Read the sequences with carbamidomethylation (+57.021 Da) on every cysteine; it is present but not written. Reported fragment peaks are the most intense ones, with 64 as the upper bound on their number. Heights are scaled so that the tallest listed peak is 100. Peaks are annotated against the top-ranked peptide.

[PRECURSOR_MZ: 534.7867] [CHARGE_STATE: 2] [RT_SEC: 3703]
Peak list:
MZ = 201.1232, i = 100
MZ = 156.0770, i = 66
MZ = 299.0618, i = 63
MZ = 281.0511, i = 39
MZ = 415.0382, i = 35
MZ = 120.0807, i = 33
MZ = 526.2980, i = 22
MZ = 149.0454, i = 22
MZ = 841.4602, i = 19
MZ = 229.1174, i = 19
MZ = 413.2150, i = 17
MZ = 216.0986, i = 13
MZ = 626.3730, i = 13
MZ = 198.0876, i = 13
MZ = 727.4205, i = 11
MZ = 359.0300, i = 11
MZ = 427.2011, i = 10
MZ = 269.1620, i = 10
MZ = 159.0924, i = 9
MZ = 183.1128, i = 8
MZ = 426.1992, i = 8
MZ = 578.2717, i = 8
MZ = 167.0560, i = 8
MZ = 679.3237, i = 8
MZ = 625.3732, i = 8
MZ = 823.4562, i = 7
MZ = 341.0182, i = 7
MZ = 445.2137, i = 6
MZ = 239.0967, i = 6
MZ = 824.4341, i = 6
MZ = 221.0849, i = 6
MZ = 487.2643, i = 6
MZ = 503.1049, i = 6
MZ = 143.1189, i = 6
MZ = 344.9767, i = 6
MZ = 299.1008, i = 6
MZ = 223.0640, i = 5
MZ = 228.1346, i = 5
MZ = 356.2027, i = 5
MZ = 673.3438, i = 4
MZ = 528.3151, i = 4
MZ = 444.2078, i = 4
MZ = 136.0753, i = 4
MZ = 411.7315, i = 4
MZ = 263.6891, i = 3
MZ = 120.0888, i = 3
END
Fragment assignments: 156.0770 is y1 +H, 269.1620 is y2 +I, 413.2150 is y4 +GS, 526.2980 is y5 +L, 625.3732 is y6 +V, 229.1174 is b2 +DI, 444.2078 is b4 +NT, 411.7315 is y8-H2O^2, 426.1992 is b4-H2O, 201.1232 is a2
Match: DINTVLGSIH 99%
Calculated monoisotopic mass: 1067.5611 Da; Error: -2.1 ppm; Share of listed intensity explained: 38%; Backbone bonds with an ion: 6 of 9; Taxon: Aspergillus oryzae; Neutral mass: 1067.559 Da; Peptide ends: one end was not made by the enzyme; Order not shown by the fragments: D1-I2, N3-T4, G7-S8

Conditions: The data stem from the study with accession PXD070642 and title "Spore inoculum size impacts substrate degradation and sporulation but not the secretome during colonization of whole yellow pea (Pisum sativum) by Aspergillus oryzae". Species listed for the study: Lathyrus oleraceus and Aspergillus oryzae RIB40. The sample: material: aqueous extract of colonized pea; time: 7 days; medium: whole yellow pea (solid-state fermentation). Digestion of the proteins employed trypsin. What were the spectra measured on? Orbitrap Exploris 480.